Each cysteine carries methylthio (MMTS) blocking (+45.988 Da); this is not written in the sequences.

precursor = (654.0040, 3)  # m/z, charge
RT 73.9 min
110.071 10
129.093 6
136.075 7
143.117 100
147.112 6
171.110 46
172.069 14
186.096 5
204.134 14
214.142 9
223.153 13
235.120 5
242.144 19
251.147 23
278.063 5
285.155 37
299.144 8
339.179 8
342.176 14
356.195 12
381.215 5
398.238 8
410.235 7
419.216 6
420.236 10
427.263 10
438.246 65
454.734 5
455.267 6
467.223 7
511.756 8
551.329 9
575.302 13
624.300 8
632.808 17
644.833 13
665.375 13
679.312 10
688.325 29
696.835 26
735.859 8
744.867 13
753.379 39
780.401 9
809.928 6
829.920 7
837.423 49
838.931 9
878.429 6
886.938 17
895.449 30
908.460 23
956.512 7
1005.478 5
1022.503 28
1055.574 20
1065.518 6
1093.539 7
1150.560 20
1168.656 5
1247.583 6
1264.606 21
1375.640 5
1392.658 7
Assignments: 147.11 y1+ +K, 204.13 y2+ +G, 438.25 y4+ +PH, 551.33 y5+ +L, 665.38 y6+ +N, 780.40 y7+ +D, 837.42 y8+ +G, 419.22 y8++, 908.46 y9+ +A, 454.73 y9++, 1022.50 y10+ +N, 511.76 y10++, 1093.54 y11+ +A, 1150.56 y12+ +G, 1264.61 y13+ +N, 632.81 y13++, 1392.66 y14+ +Q, 696.84 y14++, 753.38 y15++ +L, 809.93 y16++ +L, 895.45 y18++ +NG, 285.16 b3+ +AVN, 342.18 b4+ +G, 455.27 b5+ +L, 420.24 y4-H2O+, 1005.48 y10-NH3+, 1247.58 y13-NH3+, 624.30 y13-NH3++, 1375.64 y14-NH3+, 688.33 y14-NH3++, 744.87 y15-NH3++, 829.92 y17-NH3++, 886.94 y18-NH3++, 143.12 a2+, 235.12 int. PH, 356.20 int. LQN, 398.24 int. NGLL, 110.07 imm. H
Peptide call: AVNGLLQNGANAGDNLPHGK
Match confidence: 99%
Not ruled out: none found
Modified residues: none
Chemical formula: C82H134N28O28
Theoretical neutral mass: 1958.9922 Da
Share of listed intensity explained: 71%
Bond coverage: 17 of 19
Species: Heligmosomoides polygyrus
Neutral mass: 1958.990 Da

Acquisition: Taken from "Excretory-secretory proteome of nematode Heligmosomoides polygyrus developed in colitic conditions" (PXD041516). Organism: Heligmosomoides polygyrus bakeri. Experimental condition: material: excretory-secretory products; time: L4 stage (6 days post infection). The digest was prepared with trypsin. The measurements were made on LTQ Orbitrap Elite.